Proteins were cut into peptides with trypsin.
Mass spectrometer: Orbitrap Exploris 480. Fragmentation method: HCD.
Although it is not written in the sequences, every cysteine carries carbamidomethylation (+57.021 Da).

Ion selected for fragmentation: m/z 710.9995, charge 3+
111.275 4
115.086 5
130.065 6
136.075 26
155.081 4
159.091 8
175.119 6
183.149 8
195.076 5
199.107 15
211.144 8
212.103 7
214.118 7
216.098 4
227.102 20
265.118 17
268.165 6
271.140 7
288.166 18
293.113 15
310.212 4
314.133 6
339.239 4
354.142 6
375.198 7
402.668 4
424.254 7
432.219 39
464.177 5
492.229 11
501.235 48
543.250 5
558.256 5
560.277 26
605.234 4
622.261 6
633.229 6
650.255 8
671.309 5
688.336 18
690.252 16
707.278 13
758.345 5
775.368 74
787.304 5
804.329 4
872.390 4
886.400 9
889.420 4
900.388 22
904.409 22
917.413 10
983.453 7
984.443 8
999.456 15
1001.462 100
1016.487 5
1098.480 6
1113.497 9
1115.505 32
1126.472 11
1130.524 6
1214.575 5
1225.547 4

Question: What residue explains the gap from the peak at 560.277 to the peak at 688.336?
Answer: The interval measures 128.059 and matches glutamine (Q), residue mass 128.059.

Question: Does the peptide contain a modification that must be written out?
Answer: Yes, this peptide carries oxidation on P18.

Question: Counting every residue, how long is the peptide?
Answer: A total of 19 residues.

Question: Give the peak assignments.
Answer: y1 +R at 175.119, y2 +P[Oxidation] at 288.166, y3 +S at 375.198, y4 +G at 432.219, y5 +Q at 560.277, y6 +Q at 688.336, y7 +S at 775.368, y8 +E at 904.409, y9 +P at 1001.462, y9²⁺ at 501.235, y10 +N at 1115.505, y10²⁺ at 558.256, y11 +V at 1214.575, b2 +YE at 293.113, b4 +GN at 464.177, b5 +W at 650.255, b6 +G at 707.278, b7 +P at 804.329, b8 +L at 917.413, b9 +V at 1016.487, b10 +N at 1130.524, y2-NH3 at 271.140, y5-NH3 at 543.250, y6-NH3 at 671.309, y7-NH3 at 758.345, y8-H2O at 886.400, y9-H2O at 983.453, y9-NH3 at 984.443, y9-H2O²⁺ at 492.229, y10-NH3 at 1098.480, b5-NH3 at 633.229, b6-NH3 at 690.252, b7-NH3 at 787.304, b8-NH3 at 900.388, b9-NH3 at 999.456, b10-NH3 at 1113.497, a2 at 265.118, a5 at 622.261, a8 at 889.420, int(GP) at 155.081, int(PL-CO) at 183.149, int(PE-CO) at 199.107, int(PL) at 211.144, int(NP) at 212.103, int(VN) at 214.118, int(SQ) at 216.098, int(PE) at 227.102, int(GPL) at 268.165, int(PLV) at 310.212, int(PES) at 314.133, int(PLVN) at 424.254, immonium Y at 136.075, immonium W at 159.091

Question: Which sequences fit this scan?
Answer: YEGNWGPLVNPESQQGSP[Oxidation]R, probability 0.90